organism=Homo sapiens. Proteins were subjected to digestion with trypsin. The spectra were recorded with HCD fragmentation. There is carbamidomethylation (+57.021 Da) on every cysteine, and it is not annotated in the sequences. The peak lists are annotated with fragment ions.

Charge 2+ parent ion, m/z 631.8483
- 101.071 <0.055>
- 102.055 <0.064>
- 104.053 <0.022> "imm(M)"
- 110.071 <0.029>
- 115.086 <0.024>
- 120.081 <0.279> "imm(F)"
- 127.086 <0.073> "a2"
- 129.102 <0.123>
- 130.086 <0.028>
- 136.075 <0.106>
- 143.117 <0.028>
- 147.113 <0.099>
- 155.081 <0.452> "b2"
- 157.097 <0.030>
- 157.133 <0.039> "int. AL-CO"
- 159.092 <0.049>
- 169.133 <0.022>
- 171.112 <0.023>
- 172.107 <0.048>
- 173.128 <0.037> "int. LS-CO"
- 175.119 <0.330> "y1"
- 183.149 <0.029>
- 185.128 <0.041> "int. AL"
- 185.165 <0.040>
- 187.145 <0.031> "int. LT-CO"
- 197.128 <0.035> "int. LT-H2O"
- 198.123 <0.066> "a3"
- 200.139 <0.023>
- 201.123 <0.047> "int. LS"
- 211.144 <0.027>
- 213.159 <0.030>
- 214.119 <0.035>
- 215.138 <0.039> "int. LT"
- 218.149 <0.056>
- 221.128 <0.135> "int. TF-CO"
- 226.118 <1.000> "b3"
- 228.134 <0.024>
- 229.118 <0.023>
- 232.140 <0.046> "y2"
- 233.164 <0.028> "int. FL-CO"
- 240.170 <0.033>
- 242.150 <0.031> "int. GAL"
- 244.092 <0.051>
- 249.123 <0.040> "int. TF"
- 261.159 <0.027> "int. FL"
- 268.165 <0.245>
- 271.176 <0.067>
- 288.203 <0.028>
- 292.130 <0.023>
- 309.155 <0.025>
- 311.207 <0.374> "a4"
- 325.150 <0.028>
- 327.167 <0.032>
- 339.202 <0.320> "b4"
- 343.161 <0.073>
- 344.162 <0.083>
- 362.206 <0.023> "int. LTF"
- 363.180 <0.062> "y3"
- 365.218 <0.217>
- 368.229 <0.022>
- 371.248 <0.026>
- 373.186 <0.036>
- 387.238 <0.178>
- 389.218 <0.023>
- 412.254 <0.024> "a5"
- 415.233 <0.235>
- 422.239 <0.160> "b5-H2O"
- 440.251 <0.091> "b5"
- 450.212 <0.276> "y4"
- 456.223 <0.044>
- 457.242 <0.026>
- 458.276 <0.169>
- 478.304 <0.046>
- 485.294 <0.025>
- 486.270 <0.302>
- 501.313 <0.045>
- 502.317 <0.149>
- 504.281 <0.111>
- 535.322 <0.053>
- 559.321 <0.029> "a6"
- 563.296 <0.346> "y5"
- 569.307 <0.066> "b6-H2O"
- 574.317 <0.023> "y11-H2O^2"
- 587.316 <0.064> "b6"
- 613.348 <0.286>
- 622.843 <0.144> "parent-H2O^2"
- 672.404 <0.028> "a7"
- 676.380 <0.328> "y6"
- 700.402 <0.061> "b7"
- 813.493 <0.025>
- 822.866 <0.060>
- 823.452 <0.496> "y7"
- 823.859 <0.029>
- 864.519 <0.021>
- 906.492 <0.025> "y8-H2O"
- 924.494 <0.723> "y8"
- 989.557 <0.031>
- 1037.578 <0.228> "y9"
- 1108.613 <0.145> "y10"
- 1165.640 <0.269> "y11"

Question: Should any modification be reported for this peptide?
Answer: Nope.

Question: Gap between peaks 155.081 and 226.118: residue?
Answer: Difference 71.037, in line with alanine (A) (residue mass 71.037).

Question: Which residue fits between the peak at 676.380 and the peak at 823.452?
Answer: Delta = 147.072; match: phenylalanine (F) (residue mass 147.068).

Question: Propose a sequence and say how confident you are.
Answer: PGALTFLLSMGR
Certainty: 99%

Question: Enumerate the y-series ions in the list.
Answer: y1, y2, y3, y4, y5, y6, y7, y8, y9, y10 and y11.

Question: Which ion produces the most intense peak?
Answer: The peak at m/z 226.118 is b3: the first 3 residues (PGA), charge 1+.

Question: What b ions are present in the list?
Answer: b2, b3, b4, b5, b6 and b7.